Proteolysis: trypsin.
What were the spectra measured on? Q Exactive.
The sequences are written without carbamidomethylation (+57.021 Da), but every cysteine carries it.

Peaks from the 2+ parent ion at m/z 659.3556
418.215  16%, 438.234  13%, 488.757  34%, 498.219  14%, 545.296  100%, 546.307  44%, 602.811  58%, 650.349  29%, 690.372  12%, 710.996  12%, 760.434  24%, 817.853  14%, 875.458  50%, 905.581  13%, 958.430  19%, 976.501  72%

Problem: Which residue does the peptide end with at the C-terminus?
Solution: R, that is, arginine.

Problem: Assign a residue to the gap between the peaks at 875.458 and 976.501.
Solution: With a residue mass of 101.048, threonine (T) matches the gap of 101.043.

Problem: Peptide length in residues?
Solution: It has 12 residues.

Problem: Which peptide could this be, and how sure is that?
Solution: LDLTDTIKDGAR 99%

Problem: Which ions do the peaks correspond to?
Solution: 546.31 y5, 760.43 y7, 875.46 y8, 438.23 y8(2+), 976.50 y9, 488.76 y9(2+), 545.30 y10(2+), 602.81 y11(2+), 650.35 precursor-H2O(2+)

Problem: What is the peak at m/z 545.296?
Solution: The ion y10(2+) gives the peak at m/z 545.296; it corresponds to the last 10 residues (LTDTIKDGAR), charge 2+.

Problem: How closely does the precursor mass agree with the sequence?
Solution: m/z (calc) = 659.3541; error = +2.3 ppm.